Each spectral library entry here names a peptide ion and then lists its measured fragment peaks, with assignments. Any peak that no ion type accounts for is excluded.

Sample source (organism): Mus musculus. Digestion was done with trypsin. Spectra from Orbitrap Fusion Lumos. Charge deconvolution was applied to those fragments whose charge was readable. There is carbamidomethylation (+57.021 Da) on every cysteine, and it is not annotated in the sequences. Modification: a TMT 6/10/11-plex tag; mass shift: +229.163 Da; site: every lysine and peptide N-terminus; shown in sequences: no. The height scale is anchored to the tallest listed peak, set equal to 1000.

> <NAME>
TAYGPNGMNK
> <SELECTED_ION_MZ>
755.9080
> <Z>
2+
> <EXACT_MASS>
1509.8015
(230.171,1000) = cleaved tag;
(303.224,105) = a1;
(331.219,467) = b1;
(374.261,174) = a2;
(376.277,243) = y1;
(402.256,623) = b2;
(490.320,281) = y2;
(537.325,192) = a3;
(565.320,442) = b3;
(621.361,74) = y3;
(622.342,315) = b4;
(678.384,286) = y4;
(792.428,78) = y5;
(833.438,54) = b6;
(889.479,229) = y6;
(946.501,399) = y7;
(1021.502,144) = b8;
(1109.565,422) = y8;
(1135.542,162) = b9;
(1180.602,328) = y9
Probability: 99%